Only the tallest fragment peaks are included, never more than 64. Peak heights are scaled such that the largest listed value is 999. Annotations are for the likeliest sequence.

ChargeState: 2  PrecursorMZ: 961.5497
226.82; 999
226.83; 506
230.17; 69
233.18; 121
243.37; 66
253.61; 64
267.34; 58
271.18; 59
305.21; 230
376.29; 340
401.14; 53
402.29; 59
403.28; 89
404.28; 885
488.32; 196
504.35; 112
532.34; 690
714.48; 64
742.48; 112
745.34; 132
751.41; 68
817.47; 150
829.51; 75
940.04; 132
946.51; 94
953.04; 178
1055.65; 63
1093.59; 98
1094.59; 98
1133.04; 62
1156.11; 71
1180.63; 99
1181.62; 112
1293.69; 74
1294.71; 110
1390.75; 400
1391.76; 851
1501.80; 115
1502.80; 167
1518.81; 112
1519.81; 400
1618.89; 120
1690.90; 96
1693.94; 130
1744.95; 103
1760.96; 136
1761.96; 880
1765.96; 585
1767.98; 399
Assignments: y4 at 488.32; y7 at 817.47; y8 at 946.51; y9 at 1093.59; y10 at 1180.63; y11 at 1293.69; y12 at 1390.75; y13 at 1518.81; b1 at 404.28; b2 at 532.34; b4 at 742.48; b5 at 829.51; y2-NH3 at 271.18; y13-NH3 at 1501.80; y13-NH3++ at 751.41; a1 at 376.29; a2 at 504.35; a4 at 714.48; precursor-NH3++ at 953.04; cleaved tag at 305.21; y9 iso1 at 1094.59; y11 iso1 at 1294.71; y13-NH3 iso1 at 1502.80
Peptide call: (tmtpro)-VQPLSFETVETVLR, very high
Modifications: a TMTpro tag on the N-terminus; Elemental formula: C81[13C]7H145N19[15N]2O26; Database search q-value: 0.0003; Source protein: Gene product involved in ubiquinone production (aarF, Q6MQN8); Species: Bdellovibrio bacteriovorus

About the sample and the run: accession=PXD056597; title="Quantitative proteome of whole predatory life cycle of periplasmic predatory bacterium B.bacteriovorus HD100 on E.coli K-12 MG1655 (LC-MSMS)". Sample: Bdellovibrio bacteriovorus HD100. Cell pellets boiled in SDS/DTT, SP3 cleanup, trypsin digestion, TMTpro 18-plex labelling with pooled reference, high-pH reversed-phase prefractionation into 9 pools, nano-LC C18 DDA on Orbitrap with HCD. Sample details: strain: HD100 and K-12 MG1655; material: cell pellet; genotype: wild type; medium: Ca/HEPES buffer. Protease for the digest: trypsin. For these measurements the instrument was Orbitrap Fusion Lumos.